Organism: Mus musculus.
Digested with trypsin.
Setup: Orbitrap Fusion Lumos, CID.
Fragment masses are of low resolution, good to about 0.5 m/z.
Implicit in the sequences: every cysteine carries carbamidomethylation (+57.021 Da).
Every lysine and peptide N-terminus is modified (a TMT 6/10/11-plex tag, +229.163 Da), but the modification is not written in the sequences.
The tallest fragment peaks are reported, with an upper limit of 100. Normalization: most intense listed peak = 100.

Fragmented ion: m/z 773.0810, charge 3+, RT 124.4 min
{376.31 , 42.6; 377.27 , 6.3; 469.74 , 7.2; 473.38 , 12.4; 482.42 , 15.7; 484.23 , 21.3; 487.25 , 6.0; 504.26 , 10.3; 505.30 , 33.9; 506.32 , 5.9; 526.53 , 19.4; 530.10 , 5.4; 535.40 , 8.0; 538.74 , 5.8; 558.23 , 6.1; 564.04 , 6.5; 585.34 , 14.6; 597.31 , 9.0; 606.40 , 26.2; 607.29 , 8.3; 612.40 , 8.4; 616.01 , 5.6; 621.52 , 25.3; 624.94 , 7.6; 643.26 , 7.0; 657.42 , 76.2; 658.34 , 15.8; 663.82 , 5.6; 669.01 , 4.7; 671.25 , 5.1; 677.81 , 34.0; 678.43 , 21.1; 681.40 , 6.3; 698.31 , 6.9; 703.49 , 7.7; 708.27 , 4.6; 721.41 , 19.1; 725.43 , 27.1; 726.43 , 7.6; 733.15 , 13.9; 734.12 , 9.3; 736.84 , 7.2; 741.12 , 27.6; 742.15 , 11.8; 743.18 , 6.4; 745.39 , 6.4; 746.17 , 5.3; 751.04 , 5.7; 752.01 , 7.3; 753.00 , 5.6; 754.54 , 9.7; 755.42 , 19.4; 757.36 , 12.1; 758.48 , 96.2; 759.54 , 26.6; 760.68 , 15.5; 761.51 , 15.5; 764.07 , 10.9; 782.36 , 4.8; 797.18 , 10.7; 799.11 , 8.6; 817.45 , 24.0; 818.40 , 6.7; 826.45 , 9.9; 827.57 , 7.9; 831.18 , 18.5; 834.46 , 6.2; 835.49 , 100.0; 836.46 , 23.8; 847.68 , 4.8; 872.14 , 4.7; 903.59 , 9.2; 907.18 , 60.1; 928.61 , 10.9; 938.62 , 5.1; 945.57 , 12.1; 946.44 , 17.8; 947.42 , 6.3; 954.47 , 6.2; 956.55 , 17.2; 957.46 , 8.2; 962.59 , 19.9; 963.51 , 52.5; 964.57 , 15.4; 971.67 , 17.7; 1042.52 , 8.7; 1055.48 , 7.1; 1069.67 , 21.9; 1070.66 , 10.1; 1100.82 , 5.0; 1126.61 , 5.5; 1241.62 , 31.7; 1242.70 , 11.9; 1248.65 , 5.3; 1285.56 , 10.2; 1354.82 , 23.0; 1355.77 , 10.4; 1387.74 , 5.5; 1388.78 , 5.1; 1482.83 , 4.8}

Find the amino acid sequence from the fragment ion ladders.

The precursor, m/z 773.0810 with charge state 3+, has neutral mass 2316.221 Da.

y series, read from the C-terminus, beginning at water plus a proton (19.018):
y1 376.31: +357.29 = K(+229.16)
y2 505.30: +128.99 = E
y3 606.40: +101.10 = T
y4 721.41: +115.01 = D
y? 835.49: +114.08 = maybe N, or G + G
y? 963.51: +128.02 = Q
y? 1248.65: +285.14 = a gap consistent with E + R, or V + W
Mass difference, last y ion to MH+: 1068.58 = residues not identified by this step

Series: b; read from: N-terminus; start: a proton (1.007):
b? 558.23: +557.22 = residues not identified by this step
b? 657.42: +99.19 = V
b? 758.48: +101.06 = T
b? 956.55: +198.07 = a gap consistent with P + T, or V + V
b? 1069.67: +113.12 = L/I
b? 1126.61: +56.94 = G
b? 1241.62: +115.01 = D
b? 1354.82: +113.20 = L/I
b? 1482.83: +128.01 = Q

Sequence with mass gaps: <557.22>VT<198.07>LGDLQ<114.08>DTEK. Any L could be I.

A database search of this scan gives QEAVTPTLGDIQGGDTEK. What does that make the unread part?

- [+229.1629]-QEA: calculated 557.301, observed 557.22
- PT: calculated 198.100, observed 198.07
- GG: calculated 114.043, observed 114.08
The whole peptide comes to 2316.221 Da, against 2316.221 measured.

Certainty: confident
Matched peaks:
376.31 y1
377.27 y1 iso1
482.42 y7++
505.30 y2
506.32 y2 iso1
558.23 b3
564.04 b9++
606.40 y3
607.29 y3 iso1
612.40 b10-H2O++
621.52 b10++
624.94 y10++
657.42 b4
658.34 b4 iso1
669.01 b11-H2O++
677.81 b11++
681.40 y11++
703.49 y4-H2O
721.41 y4
733.15 b12-H2O++
758.48 b5
759.54 b5 iso1
761.51 b13-H2O++ or y5-NH3
799.11 b14++
817.45 y6-H2O
831.18 y14++
835.49 y6
836.46 y6 iso1
907.18 b16++
928.61 a7
938.62 b7-H2O
956.55 b7
957.46 b7 iso1
962.59 b17-H2O++
963.51 y7
964.57 y7 iso1
971.67 b17++ or y17-H2O++
1069.67 b8
1070.66 b8 iso1
1126.61 b9
1241.62 b10
1242.70 b10 iso1
1248.65 y10
1354.82 b11
1355.77 b11 iso1
1482.83 b12